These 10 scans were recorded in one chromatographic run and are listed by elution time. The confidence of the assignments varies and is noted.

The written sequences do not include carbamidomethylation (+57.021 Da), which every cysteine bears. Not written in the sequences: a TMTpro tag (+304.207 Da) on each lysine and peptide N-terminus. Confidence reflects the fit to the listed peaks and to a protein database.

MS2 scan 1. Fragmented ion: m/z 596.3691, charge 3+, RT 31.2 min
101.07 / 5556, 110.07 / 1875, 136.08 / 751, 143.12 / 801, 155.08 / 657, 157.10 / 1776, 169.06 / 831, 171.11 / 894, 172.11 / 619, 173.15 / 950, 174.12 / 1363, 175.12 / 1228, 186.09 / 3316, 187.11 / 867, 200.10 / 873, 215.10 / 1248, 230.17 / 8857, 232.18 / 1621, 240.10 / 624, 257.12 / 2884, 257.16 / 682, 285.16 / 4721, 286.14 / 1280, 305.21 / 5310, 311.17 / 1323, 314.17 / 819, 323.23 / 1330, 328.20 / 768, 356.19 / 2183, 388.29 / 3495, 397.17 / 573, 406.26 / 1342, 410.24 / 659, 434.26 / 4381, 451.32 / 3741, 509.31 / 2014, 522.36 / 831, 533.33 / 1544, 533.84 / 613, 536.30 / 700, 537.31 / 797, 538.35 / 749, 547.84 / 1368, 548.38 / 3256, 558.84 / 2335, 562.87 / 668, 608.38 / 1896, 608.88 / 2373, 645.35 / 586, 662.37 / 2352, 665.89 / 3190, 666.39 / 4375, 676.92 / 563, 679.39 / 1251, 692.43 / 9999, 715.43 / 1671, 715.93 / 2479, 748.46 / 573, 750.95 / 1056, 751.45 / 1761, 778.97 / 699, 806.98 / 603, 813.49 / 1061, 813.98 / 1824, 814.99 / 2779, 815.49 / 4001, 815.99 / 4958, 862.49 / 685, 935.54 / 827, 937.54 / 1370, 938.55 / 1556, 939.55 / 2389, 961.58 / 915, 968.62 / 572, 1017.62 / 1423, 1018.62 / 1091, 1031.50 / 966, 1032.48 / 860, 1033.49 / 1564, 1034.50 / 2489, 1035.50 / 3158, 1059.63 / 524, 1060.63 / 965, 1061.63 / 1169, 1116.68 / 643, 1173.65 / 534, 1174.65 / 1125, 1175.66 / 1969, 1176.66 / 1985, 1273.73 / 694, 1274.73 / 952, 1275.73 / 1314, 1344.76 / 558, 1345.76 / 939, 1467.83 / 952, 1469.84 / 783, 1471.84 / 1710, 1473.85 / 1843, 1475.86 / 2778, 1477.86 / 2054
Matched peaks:
451.32,y1
538.35,y2
692.43,y4
562.87,y5^2
676.92,y7^2
434.26,b1
533.33,b2
662.37,b3
547.84,b4^2
406.26,a1
305.21,tag ion
Shortlist: {"EVEKPGSK selected as M+1": 0.80}

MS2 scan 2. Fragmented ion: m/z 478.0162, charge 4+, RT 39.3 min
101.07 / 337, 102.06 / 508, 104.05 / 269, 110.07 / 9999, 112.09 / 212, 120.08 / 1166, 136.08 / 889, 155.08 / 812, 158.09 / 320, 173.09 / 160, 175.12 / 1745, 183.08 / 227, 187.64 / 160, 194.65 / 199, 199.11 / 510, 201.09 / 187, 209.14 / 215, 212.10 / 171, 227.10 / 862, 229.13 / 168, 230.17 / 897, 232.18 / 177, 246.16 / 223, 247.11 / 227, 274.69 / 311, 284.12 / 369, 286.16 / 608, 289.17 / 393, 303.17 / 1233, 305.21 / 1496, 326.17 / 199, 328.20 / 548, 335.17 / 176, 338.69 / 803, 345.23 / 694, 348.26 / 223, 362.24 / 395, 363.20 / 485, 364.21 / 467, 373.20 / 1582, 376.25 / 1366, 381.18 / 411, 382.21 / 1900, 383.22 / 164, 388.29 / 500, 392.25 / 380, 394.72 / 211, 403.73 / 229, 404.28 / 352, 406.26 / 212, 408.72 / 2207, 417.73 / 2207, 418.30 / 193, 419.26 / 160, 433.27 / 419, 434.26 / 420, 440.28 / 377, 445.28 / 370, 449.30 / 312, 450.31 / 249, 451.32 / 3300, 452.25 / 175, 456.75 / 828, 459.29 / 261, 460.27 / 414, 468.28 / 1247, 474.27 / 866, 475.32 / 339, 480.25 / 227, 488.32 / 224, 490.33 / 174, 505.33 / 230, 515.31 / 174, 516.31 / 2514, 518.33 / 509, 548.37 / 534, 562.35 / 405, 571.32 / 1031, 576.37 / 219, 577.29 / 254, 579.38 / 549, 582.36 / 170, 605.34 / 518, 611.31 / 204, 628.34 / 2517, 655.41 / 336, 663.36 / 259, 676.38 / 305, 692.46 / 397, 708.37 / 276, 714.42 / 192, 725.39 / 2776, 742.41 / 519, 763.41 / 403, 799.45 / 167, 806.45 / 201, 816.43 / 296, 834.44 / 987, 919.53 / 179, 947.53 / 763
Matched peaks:
175.12,y1
246.16,y2
345.23,y3
474.27,y4
571.32,y5
286.16,y5^2
628.34,y6
725.39,y7
363.20,y7^2
468.28,b1
605.34,b2
303.17,b2^2
676.38,b3
338.69,b3^2
763.41,b4
382.21,b4^2
834.44,b5
417.73,b5^2
947.53,b6
158.09,y1-NH3
229.13,y2-NH3
328.20,y3-NH3
611.31,y6-NH3
708.37,y7-NH3
806.45,y8-H2O
403.73,y8-H2O^2
373.20,b4-H2O^2
816.43,b5-H2O
408.72,b5-H2O^2
440.28,a1
919.53,a6
155.08,PG internal
199.11,PE-CO internal
227.10,PE internal
284.12,GPE internal
326.17,PEV internal
381.18,PGPE internal
102.06,imm E
110.07,imm H
112.09,imm R-NH3
136.08,imm Y
305.21,tag ion
Shortlist: {"YHASAIHVPGPEVAR selected as M+1": 0.99}
Modifications: only the fixed ones
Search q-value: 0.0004

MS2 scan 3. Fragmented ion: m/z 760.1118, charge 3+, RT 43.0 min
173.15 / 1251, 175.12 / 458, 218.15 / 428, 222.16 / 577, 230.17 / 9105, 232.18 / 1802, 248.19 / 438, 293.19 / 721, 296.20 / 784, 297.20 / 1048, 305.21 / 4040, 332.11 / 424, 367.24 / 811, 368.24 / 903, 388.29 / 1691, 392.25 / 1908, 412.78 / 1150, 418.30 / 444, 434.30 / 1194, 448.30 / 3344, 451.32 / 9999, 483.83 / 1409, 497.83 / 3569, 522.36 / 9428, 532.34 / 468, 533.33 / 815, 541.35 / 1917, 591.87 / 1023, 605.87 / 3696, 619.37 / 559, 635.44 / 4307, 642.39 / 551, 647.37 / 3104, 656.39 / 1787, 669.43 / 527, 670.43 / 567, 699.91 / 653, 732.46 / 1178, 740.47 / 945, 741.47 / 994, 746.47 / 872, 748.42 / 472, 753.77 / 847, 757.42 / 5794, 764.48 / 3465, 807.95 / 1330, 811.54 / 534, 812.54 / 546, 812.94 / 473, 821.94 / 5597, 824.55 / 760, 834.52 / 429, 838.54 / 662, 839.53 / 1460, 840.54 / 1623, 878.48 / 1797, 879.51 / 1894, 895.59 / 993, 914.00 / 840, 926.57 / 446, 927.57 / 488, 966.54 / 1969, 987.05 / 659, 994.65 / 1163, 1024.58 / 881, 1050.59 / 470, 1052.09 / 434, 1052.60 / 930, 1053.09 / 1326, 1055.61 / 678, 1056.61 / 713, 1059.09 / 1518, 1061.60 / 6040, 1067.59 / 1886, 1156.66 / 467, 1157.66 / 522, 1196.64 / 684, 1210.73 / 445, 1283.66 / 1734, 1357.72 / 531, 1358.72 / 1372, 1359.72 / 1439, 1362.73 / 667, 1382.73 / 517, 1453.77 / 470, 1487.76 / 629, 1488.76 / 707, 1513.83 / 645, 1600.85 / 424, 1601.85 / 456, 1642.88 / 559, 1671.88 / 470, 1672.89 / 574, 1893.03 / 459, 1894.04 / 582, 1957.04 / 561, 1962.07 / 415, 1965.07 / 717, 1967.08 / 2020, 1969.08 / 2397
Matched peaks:
451.32,y1
522.36,y2
635.44,y3
764.48,y4
879.51,y5
966.54,y6
1067.59,y7
1196.64,y8
1283.66,y9
1382.73,y10
1453.77,y11
392.25,b1
824.55,b2
412.78,b2^2
895.59,b3
448.30,b3^2
994.65,b4
497.83,b4^2
541.35,b5^2
1210.73,b6
605.87,b6^2
656.39,b7^2
699.91,b8^2
1513.83,b9
757.42,b9^2
1642.88,b10
821.94,b10^2
878.48,b11^2
914.00,b12^2
746.47,y4-H2O
532.34,b5-H2O^2
748.42,b9-H2O^2
812.94,b10-H2O^2
753.77,precursor-H2O^3
332.11,SDE internal
305.21,tag ion
Shortlist: {"SKAVSETSDELAK selected as M+1": 0.99}
Modifications: only the fixed ones
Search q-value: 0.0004

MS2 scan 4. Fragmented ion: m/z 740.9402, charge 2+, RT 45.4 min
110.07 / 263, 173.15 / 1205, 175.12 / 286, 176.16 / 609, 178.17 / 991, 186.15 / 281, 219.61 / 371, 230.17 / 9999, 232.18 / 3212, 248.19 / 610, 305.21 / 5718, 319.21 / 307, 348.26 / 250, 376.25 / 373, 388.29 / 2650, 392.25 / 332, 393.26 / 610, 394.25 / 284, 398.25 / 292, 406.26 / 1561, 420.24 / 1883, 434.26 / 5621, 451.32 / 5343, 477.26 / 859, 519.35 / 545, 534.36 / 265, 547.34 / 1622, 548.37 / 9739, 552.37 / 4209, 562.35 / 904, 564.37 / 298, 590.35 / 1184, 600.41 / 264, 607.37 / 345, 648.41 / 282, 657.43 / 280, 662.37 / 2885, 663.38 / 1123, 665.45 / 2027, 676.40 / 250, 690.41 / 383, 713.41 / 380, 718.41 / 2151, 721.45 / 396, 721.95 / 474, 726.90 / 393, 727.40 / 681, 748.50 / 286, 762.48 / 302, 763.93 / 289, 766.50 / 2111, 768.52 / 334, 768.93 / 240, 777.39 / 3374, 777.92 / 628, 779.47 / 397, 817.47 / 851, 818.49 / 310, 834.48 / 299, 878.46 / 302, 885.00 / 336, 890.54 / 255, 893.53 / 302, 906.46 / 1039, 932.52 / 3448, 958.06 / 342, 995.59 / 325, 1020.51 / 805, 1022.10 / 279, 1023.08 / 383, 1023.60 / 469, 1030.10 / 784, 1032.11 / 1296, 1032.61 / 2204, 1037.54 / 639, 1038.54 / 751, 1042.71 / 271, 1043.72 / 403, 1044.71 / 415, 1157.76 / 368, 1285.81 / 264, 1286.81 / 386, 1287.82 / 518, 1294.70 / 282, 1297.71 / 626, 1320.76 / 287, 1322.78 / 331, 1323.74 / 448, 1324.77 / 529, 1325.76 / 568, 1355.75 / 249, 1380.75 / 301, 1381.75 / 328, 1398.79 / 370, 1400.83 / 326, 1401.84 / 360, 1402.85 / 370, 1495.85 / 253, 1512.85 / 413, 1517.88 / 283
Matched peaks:
451.32,y1
548.37,y2
420.24,b1
477.26,b2
590.35,b3
718.41,b4
817.47,b5
562.35,a3
690.41,a4
305.21,tag ion
Shortlist: {"DGLQVDPK selected as M+1": 0.99}
Modifications: only the fixed ones
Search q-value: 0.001

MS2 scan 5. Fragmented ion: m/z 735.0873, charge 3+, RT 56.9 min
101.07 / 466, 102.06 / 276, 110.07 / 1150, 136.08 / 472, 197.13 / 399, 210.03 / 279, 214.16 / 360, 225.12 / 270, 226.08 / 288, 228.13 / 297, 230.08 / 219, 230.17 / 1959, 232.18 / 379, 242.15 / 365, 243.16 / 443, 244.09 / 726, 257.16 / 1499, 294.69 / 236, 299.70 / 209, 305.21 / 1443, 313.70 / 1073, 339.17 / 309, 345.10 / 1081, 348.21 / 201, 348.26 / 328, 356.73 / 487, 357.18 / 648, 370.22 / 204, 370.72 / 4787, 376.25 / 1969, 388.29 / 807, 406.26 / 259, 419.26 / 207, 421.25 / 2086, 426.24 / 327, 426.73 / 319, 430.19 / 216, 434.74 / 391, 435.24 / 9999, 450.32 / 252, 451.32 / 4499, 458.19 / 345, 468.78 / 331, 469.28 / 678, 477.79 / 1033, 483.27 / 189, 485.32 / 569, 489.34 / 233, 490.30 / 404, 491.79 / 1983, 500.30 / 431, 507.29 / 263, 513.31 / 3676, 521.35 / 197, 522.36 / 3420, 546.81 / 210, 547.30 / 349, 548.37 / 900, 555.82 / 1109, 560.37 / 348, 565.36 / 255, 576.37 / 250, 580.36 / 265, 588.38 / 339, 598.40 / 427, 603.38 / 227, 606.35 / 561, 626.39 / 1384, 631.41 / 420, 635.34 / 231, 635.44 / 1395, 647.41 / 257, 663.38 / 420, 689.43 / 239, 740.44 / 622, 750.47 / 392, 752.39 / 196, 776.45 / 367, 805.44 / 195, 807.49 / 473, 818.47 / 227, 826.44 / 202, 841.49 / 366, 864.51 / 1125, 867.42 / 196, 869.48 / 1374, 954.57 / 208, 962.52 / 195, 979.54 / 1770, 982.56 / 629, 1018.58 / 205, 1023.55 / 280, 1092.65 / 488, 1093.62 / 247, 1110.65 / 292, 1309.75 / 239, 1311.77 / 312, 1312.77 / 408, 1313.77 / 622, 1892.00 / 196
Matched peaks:
451.32,y1
522.36,y2
635.44,y3
750.47,y4
807.49,y5
864.51,y6
979.54,y7
546.81,y8^2
376.25,b1
513.31,b2
257.16,b2^2
626.39,b3
313.70,b3^2
740.44,b4
370.72,b4^2
869.48,b5
435.24,b5^2
982.56,b6
491.79,b6^2
555.82,b7^2
962.52,y7-NH3
426.24,b5-H2O^2
426.73,b5-NH3^2
483.27,b6-NH3^2
547.30,b7-NH3^2
348.26,a1
485.32,a2
598.40,a3
841.49,a5
954.57,a6
214.16,IQ-CO internal
226.08,NE-H2O internal
228.13,LN internal
230.08,N[Deamidated]GG internal
242.15,IQ internal
244.09,NE internal
339.17,LNE-H2O internal
345.10,N[Deamidated]GGD internal
357.18,LNE internal
101.07,imm Q
102.06,imm E
110.07,imm H
305.21,tag ion
Shortlist: {"AHLNEIQIN[Deamidated]GGDIAK selected as M+1": 0.90}
Modifications: deamidation on N9

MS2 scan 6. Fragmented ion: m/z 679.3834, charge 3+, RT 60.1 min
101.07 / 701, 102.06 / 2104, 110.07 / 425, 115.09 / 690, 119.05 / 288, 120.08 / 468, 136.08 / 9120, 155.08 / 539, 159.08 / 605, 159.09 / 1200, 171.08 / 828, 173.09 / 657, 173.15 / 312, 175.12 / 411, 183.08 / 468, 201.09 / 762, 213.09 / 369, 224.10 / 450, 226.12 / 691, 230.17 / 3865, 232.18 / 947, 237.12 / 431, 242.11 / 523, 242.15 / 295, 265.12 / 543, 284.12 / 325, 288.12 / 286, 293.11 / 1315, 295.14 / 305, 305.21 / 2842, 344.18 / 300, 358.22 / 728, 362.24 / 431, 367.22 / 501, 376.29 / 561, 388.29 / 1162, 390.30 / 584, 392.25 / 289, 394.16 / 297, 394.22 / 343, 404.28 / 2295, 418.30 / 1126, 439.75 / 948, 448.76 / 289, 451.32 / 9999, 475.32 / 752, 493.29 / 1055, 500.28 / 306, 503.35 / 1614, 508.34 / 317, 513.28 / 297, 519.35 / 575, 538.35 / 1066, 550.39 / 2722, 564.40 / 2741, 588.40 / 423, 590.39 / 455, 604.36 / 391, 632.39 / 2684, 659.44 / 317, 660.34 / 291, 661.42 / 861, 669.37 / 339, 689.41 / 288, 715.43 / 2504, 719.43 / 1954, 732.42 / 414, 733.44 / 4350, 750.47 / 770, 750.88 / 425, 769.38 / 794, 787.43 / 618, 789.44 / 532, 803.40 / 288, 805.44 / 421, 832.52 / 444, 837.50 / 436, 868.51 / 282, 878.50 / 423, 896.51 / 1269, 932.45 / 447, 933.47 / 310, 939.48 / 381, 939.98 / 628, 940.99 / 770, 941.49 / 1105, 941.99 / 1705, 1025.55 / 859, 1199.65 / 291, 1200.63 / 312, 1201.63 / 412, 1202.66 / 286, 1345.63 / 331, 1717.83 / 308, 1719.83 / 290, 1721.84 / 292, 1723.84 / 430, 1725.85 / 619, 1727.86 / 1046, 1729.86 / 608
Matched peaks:
451.32,y1
550.39,y2
750.47,y4
837.50,y5
404.28,b1
503.35,b2
632.39,b3
733.44,b4
896.51,b5
1025.55,b6
661.42,y3-H2O
367.22,y4-NH3^2
715.43,b4-H2O
878.50,b5-H2O
376.29,a1
868.51,a5
155.08,AT-H2O internal
159.08,SA internal
173.09,AT internal
183.08,EA-H2O internal
201.09,EA internal
237.12,TY-CO internal
265.12,TY internal
288.12,SAE internal
293.11,YE internal
394.16,ETY internal
102.06,imm E
136.08,imm Y
305.21,tag ion
Shortlist: {"VVETYEATSAEVK selected as M+2": 0.99}
Modifications: only the fixed ones
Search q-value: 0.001

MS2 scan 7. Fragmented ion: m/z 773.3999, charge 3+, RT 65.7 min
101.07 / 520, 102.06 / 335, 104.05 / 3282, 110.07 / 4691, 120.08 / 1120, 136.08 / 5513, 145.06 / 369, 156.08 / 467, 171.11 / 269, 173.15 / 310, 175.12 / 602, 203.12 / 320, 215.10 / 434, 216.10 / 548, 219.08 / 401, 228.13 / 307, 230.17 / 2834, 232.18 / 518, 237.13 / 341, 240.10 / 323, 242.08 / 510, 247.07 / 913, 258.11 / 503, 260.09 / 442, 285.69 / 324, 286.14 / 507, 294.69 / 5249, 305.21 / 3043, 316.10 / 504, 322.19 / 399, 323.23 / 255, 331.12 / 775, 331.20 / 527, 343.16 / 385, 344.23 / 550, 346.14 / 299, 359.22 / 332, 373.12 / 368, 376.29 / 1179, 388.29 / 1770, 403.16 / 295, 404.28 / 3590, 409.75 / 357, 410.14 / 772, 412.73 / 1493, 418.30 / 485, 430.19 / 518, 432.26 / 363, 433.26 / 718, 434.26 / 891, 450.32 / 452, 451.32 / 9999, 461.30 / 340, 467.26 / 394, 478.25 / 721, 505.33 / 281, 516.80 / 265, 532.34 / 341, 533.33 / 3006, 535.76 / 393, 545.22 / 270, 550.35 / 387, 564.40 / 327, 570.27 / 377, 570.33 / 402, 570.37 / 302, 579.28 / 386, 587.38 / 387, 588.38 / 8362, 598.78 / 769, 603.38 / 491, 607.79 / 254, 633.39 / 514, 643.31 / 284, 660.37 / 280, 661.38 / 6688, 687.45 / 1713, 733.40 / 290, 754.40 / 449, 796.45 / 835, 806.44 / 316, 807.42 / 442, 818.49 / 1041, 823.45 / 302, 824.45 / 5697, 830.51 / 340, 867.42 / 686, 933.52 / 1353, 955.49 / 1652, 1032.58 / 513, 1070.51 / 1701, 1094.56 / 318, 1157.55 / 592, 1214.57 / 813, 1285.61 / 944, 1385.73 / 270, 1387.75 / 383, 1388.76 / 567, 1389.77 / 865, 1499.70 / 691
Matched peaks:
451.32,y1
588.38,y2
294.69,y2^2
687.45,y3
344.23,y3^2
818.49,y4
409.75,y4^2
933.52,y5
467.26,y5^2
1032.58,y6
516.80,y6^2
404.28,b1
533.33,b2
661.38,b3
824.45,b4
955.49,b5
1070.51,b6
1157.55,b7
1214.57,b8
1285.61,b9
1499.70,b11
570.37,y2-H2O
806.44,b4-H2O
807.42,b4-NH3
376.29,a1
505.33,a2
633.39,a3
796.45,a4
145.06,SG internal
171.11,AV internal
215.10,VD internal
216.10,SGA internal
219.08,MD-CO internal
228.13,GAV internal
237.13,VH internal
240.10,EQ-H2O internal
242.08,DSG-H2O internal
247.07,MD internal
258.11,EQ internal
260.09,DSG internal
286.14,AVD internal
331.12,DSGA internal
343.16,GAVD internal
346.14,VDM internal
410.14,YMD internal
101.07,imm Q
102.06,imm E
104.05,imm M
110.07,imm H
136.08,imm Y
305.21,tag ion
Shortlist: {"VEQYMDSGAVDMVHK selected as M+1": 0.99}
Modifications: only the fixed ones
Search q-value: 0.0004

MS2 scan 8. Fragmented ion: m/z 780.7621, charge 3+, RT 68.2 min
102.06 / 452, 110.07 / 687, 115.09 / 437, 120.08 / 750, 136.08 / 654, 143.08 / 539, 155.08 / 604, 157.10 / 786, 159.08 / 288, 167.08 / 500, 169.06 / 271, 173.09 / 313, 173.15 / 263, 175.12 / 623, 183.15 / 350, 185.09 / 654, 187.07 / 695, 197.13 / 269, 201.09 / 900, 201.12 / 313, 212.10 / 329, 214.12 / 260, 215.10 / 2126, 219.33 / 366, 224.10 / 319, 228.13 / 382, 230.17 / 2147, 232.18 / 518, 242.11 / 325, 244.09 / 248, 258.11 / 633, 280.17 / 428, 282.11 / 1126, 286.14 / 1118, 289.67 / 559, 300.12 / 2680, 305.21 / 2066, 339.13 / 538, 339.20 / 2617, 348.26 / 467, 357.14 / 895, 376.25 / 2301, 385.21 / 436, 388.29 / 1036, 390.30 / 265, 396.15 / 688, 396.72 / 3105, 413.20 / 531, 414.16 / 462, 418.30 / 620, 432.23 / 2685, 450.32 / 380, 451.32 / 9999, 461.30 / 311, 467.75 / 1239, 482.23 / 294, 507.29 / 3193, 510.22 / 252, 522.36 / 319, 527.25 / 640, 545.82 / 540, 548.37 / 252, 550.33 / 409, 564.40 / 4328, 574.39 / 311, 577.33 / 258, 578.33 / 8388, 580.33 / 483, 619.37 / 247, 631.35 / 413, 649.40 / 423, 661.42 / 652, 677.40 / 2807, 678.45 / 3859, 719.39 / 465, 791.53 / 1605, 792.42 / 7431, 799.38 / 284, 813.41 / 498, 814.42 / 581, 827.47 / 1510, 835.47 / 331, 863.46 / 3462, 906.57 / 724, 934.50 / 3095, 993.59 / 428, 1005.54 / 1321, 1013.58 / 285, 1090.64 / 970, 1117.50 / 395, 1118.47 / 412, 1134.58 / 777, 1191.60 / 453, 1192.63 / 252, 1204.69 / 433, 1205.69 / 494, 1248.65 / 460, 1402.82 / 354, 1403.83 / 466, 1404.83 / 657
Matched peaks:
451.32,y1
564.40,y2
678.45,y3
791.53,y4
993.59,y6
1090.64,y7
545.82,y7^2
1204.69,y9
376.25,b1
507.29,b2
578.33,b3
677.40,b4
792.42,b5
863.46,b6
934.50,b7
1005.54,b8
1134.58,b9
1191.60,b10
661.42,y3-NH3
348.26,a1
550.33,a3
649.40,a4
835.47,a6
115.09,AA-CO internal
143.08,AA internal
155.08,GP internal
157.10,PS-CO internal
159.08,DA-CO internal
167.08,PS-H2O internal
173.09,AE-CO internal
185.09,PS internal
187.07,DA internal
201.09,AE internal
212.10,GGP internal
214.12,AAA internal
215.10,VD internal
224.10,GPS-H2O internal
228.13,LN internal
242.11,GPS internal
244.09,EGG internal
258.11,DAA internal
282.11,PSD-H2O internal
286.14,AVD internal
300.12,PSD internal
357.14,GPSD internal
413.20,PSDL internal
527.25,PSDLN internal
102.06,imm E
305.21,tag ion
1205.69,y9 isotope
Shortlist: {"AMAVDAAAEGGPSDLNLK selected as M+2": 0.99}
Modifications: only the fixed ones
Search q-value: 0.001

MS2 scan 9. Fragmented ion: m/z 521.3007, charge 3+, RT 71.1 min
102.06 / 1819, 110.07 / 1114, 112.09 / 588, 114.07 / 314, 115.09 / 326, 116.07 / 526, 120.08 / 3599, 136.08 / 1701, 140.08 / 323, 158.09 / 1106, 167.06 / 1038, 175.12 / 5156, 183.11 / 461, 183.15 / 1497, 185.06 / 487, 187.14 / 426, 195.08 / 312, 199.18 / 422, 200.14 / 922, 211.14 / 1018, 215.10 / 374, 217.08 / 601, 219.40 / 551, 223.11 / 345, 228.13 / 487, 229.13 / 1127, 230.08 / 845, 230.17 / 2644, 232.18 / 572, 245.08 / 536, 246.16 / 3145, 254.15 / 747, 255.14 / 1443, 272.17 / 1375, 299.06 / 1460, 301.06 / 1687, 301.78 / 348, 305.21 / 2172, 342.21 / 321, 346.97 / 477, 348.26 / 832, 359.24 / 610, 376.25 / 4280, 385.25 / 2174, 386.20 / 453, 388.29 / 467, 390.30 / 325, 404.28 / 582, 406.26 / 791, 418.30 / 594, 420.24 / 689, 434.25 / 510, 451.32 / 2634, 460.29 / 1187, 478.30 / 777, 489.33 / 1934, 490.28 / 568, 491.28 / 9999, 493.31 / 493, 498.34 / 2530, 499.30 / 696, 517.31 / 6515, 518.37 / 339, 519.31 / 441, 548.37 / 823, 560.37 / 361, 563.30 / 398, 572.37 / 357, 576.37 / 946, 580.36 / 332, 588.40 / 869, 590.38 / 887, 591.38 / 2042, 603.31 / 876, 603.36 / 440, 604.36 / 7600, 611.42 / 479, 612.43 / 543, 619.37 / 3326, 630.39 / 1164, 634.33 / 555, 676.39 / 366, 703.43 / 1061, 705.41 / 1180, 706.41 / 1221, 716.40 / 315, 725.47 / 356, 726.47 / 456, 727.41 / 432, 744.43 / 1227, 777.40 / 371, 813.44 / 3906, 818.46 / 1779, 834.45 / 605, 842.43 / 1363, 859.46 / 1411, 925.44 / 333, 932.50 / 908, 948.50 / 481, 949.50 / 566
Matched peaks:
175.12,y1
246.16,y2
359.24,y3
460.29,y4
517.31,y5
630.39,y6
744.43,y7
859.46,y8
376.25,b1
491.28,b2
604.36,b3
703.43,b4
818.46,b5
932.50,b6
158.09,y1-NH3
229.13,y2-NH3
342.21,y3-NH3
499.30,y5-H2O
727.41,y7-NH3
842.43,y8-NH3
348.26,a1
576.37,a3
200.14,NL-CO internal
215.10,VN[Deamidated] internal
228.13,NL internal
230.08,N[Deamidated]N internal
386.20,NLGT internal
112.09,imm R-NH3
305.21,tag ion
Shortlist: {"ADLVN[Deamidated]NLGTIAR": 0.99}
Modifications: deamidation on N5
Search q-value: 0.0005

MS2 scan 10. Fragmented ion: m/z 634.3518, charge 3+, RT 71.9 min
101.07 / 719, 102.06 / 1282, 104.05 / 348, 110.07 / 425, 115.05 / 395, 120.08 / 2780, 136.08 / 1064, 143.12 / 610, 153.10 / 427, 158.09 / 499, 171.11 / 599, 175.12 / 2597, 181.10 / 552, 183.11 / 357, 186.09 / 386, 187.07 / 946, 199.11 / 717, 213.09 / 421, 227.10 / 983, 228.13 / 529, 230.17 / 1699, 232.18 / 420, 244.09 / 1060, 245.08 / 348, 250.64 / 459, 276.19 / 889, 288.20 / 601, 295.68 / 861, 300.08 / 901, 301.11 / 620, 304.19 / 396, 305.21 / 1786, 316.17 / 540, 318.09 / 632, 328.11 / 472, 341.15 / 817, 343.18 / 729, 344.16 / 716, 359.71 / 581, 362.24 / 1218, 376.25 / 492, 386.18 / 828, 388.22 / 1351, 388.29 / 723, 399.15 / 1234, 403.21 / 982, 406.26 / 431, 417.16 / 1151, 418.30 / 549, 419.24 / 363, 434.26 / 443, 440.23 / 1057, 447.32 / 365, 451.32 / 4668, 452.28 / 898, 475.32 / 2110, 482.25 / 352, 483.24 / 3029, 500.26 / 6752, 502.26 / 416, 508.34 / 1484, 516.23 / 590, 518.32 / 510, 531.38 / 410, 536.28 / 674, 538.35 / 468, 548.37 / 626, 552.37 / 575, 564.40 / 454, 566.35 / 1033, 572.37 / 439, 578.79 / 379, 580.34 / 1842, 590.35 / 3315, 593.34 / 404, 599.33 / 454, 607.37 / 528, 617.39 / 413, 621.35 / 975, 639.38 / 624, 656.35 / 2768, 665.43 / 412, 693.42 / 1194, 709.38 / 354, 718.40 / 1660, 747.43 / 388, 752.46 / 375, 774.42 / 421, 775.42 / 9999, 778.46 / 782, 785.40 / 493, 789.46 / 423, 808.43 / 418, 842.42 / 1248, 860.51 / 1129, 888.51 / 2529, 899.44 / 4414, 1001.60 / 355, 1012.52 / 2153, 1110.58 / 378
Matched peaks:
175.12,y1
403.21,y3
500.26,y4
250.64,y4^2
599.33,y5
656.35,y6
785.40,y7
842.42,y8
899.44,y9
1012.52,y10
362.24,b1
475.32,b2
590.35,b3
718.40,b4
775.42,b5
888.51,b6
1001.60,b7
158.09,y1-NH3
386.18,y3-NH3
482.25,y4-H2O
483.24,y4-NH3
447.32,a2
747.43,a5
860.51,a6
115.05,GG internal
143.12,GI-CO internal
171.11,GI internal
186.09,QG internal
187.07,GE internal
228.13,LGG internal
244.09,DQ internal
301.11,DQG internal
101.07,imm Q
102.06,imm E
104.05,imm M
305.21,tag ion
Shortlist: {"GLDQGILGGEGVPPMR selected as M+1": 0.99}
Modifications: only the fixed ones
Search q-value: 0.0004

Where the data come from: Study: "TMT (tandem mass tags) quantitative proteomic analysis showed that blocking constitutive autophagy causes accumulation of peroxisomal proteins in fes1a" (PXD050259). Sample: Arabidopsis thaliana. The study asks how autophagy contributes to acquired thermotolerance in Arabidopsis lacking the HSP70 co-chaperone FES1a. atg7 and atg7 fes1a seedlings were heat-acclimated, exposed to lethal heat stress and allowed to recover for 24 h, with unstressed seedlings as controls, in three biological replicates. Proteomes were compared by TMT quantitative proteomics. Sample details: material: seedlings; medium: MS solid medium. Protein cleavage by trypsin. Recorded with HCD fragmentation (instrument: Q Exactive HF).